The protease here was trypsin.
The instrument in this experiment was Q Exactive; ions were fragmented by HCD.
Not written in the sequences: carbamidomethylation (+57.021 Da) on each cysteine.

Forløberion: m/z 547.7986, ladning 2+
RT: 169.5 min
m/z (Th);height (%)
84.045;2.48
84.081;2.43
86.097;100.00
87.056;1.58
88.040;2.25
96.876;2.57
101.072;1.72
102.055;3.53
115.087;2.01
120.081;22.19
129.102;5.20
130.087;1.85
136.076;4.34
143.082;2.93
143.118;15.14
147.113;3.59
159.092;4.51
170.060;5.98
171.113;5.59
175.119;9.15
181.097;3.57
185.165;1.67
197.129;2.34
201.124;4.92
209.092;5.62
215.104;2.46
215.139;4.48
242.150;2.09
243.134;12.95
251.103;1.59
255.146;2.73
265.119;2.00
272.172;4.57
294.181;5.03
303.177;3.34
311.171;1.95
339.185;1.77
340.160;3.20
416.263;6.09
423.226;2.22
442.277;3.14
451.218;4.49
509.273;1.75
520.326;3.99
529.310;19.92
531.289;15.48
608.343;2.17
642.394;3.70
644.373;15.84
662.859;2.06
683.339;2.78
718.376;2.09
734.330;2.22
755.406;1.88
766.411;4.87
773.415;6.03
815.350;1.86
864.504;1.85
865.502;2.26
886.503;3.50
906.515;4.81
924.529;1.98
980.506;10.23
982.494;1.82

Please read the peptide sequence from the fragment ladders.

From precursor m/z 547.7986 and charge 2+, the neutral mass comes to 1093.583 Da.

y series, C-terminal end first, starting from the mass of water plus a proton (19.018):
y1 175.119: +156.101 = R
y2 303.177: +128.058 = Q
y3 416.263: +113.086 = L/I
y4 531.289: +115.026 = D
y5 644.373: +113.084 = L/I
y6 773.415: +129.042 = E
y7 886.503: +113.088 = L/I
Gap from the last y ion to MH+: 208.09 = maybe A + H; order not shown

The b ladder begins at 1.007 (a proton) and is read from the N-terminus:
b2 209.092: +208.085 = maybe A + H; order not shown
b4 451.218: +242.126 = maybe E + L/I, or K + N; order not shown

So far the sequence reads <208.085>LELDLQR, with masses in place of the unread parts. Any L could be I.

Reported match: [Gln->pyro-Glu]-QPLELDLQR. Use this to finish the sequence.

Gap 208.085 -> [Gln->pyro-Glu]-QP (208.085)
Calculated mass 1093.577 Da; observed 1093.583 Da.

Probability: 99%
Peaks accounted for:
m/z 175.12: y1
m/z 303.18: y2
m/z 416.26: y3
m/z 531.29: y4
m/z 644.37: y5
m/z 773.42: y6
m/z 886.50: y7
m/z 209.09: b2
m/z 451.22: b4
m/z 755.41: y6-H2O
m/z 84.05: a1
m/z 181.10: a2
m/z 294.18: a3
m/z 423.23: a4
m/z 215.14: internal-LE-CO
m/z 242.15: internal-LQ
m/z 243.13: internal-LE
m/z 86.10: immonium L/I
m/z 88.04: immonium D
m/z 101.07: immonium Q
m/z 102.06: immonium E